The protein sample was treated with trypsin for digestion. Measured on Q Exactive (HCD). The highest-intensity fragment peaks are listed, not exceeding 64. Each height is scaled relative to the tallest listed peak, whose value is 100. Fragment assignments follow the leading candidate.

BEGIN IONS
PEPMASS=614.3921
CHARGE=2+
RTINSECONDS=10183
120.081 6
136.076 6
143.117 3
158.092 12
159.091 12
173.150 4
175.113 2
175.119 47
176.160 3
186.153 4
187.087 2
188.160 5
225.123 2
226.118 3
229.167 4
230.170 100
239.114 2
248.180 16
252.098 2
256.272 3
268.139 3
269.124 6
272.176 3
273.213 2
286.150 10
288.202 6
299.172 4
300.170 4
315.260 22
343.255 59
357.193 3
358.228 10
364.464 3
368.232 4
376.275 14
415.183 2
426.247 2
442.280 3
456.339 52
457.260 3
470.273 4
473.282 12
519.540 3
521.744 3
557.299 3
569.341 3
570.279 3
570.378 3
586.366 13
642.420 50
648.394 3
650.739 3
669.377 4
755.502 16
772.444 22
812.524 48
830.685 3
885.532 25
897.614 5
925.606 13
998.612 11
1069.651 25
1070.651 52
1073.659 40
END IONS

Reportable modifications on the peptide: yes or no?
Yes. To report: a TMT 6/10/11-plex tag on the N-terminus.

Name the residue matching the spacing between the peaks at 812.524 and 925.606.
The observed gap, 113.082, agrees with the residue mass of leucine or isoleucine (L/I), 113.084.

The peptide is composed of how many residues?
8 residues long.

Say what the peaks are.
* 175.119 = y1
* 473.282 = y4
* 586.366 = y5
* 772.444 = y6
* 885.532 = y7
* 343.255 = b1
* 456.339 = b2
* 642.420 = b3
* 755.502 = b4
* 812.524 = b5
* 925.606 = b6
* 158.092 = y1-NH3
* 286.150 = y2-NH3
* 569.341 = y5-NH3
* 315.260 = a1
* 897.614 = a6
* 272.176 = int LW-CO
* 299.172 = int GLQ
* 300.170 = int LW
* 357.193 = int WIG
* 159.091 = imm. W
* 230.170 = whole tag

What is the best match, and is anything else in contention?
[TMT6plex]-LLWIGLQR
Probability: 99%
Next best: none close

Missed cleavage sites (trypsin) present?
None present.

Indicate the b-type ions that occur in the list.
b1, b2, b3, b4, b5 and b6.